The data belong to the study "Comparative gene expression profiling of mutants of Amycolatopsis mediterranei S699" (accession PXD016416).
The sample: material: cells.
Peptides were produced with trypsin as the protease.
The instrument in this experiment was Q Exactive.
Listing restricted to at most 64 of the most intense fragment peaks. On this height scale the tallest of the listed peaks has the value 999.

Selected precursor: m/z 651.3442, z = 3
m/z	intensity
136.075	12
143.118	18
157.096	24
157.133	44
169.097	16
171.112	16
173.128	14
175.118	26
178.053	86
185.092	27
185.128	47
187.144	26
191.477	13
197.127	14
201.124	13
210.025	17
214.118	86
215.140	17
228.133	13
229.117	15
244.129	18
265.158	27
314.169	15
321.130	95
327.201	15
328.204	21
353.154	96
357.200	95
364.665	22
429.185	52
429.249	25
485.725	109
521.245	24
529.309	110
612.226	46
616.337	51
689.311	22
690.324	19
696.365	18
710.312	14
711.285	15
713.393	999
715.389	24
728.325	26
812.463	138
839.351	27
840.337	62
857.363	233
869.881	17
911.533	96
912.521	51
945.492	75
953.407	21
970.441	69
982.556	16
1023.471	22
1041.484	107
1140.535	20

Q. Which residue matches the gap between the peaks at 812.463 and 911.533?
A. Gap of 99.070 observed, consistent with residue mass 99.068 for valine (V).

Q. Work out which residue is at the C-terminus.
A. Arginine [R].

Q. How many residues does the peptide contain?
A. A total of 19 residues.

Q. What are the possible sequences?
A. QAGEQDVELAVVPSPAVSR
Probability correct: 0.99

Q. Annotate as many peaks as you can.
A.
internal-AV-CO: 143.12
internal-PS-CO: 157.10
internal-LA-CO: 157.13
internal-PA: 169.10
internal-AV: 171.11
y1: 175.12
internal-PS: 185.09
internal-LA: 185.13
internal-VP: 197.13
internal-VE-CO: 201.12
internal-VE: 229.12
y5^2: 265.16
internal-ELA: 314.17
y7^2: 357.20
y5: 529.31
b6-NH3: 612.23
y6: 616.34
y7-NH3: 696.37
b7-H2O: 710.31
b7-NH3: 711.29
y7: 713.39
b7: 728.33
y8: 812.46
b8-H2O: 839.35
b8-NH3: 840.34
b8: 857.36
y9: 911.53
b9: 970.44
y10: 982.56
b10-H2O: 1023.47
b10: 1041.48

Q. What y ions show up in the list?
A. y1, y5, y6, y7, y8, y9 and y10.